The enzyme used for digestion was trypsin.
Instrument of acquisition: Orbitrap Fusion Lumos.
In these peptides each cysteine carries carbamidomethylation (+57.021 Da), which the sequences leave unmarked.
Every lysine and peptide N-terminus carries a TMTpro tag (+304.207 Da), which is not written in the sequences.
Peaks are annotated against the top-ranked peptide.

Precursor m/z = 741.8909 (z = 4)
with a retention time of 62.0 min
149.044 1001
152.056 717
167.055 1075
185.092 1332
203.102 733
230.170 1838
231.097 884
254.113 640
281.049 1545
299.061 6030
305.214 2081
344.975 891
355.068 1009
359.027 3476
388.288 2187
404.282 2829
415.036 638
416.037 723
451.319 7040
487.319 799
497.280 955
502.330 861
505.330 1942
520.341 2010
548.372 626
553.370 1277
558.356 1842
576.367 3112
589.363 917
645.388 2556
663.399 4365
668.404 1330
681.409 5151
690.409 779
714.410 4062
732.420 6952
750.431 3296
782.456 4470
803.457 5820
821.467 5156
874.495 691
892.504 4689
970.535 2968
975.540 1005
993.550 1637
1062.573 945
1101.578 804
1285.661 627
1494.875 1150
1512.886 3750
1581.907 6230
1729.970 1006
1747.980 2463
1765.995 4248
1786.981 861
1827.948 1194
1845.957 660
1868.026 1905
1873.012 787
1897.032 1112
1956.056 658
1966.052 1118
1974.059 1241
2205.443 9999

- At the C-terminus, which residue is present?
  Lysine (K).

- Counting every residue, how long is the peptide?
  Residue count: 20.

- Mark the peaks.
  internal PS (185.092) | internal TT (203.102) | internal TE (231.097) | intact tag (305.214) | b1 (404.282) | y1 (451.319) | b2-H2O (487.319) | internal SK-H2O (502.330) | b2 (505.330) | internal SK (520.341) | a3 (548.372) | b3-H2O (558.356) | b3 (576.367) | b4-H2O (645.388) | b4 (663.399) | y3 (681.409) | b5-H2O (732.420) | b5 (750.431) | y4 (782.456) | b6-H2O (803.457) | b6 (821.467) | b7-H2O (874.495) | b7 (892.504) | y6 (970.535) | b8-H2O (975.540) | b8 (993.550) | b9-H2O (1062.573) | y7 (1101.578) | y9 (1285.661) | b10-H2O (1494.875) | b10 (1512.886) | b11-H3PO4 (1581.907) | b13-H3PO4 (1765.995) | y11-H3PO4 (1786.981) | b13-H2O (1845.957) | b14-H3PO4 (1897.032)

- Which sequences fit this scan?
    VTASSAATSKS[Phospho]PSMSTTETK	0.85
  VTASSAATS[Phospho]KSPSMSTTETK	0.10

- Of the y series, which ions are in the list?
  y1, y3, y4, y6, y7 and y9.

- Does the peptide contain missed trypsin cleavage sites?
  1 found, after K10.

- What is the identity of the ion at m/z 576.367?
  Assignment for m/z 576.367: b3, i.e. the first 3 residues (VTA), charge 1+.